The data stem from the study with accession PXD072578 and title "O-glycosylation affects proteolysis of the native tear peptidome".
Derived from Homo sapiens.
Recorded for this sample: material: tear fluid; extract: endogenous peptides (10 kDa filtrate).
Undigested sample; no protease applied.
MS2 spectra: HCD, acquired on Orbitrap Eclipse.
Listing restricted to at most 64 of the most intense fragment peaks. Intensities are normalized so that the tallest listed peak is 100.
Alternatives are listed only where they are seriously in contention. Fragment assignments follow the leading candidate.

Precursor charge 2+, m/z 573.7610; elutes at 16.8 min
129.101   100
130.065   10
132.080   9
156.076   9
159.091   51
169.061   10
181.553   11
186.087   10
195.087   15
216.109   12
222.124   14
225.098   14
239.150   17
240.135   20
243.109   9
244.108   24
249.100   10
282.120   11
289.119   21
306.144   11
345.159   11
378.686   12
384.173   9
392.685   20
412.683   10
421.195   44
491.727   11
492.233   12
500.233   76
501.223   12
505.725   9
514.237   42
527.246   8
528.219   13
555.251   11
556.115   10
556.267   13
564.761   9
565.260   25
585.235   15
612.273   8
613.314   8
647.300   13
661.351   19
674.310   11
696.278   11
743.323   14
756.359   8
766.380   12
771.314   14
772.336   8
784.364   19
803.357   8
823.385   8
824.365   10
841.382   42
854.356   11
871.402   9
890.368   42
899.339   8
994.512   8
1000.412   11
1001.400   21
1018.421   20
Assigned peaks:
159.091 imm. W
195.087 internal-HG
225.098 internal-SH
239.150 b(2)-H2O
240.135 b(2)-NH3
244.108 internal-GW
282.120 internal-SHG
306.144 y(2)
345.159 y(3)-H2O
384.173 b(7)-NH3^2
392.685 b(7)^2
412.683 b(8)-NH3^2
421.195 b(8)^2
500.233 y(4)
505.725 b(9)-NH3^2
514.237 b(9)^2
564.761 parent-H2O^2
647.300 b(6)
784.364 b(7)
823.385 b(8)-H2O
824.365 b(8)-NH3
841.382 b(8)
890.368 y(8)
1000.412 y(9)-H2O
1001.400 y(9)-NH3
1018.421 y(9)
Assignment: KQSESSHGWT 99%
Modified residues: none | Chemical formula: C48H71N15O18 | Precursor mass error: -2.4 ppm | Bonds covered: 6 of 9 | Protein match: Filaggrin (FLG, P20930) | Residues: 801-810 | Organism: Homo sapiens | Measured neutral mass: 1145.507 Da | Order taken from the database: S3-S6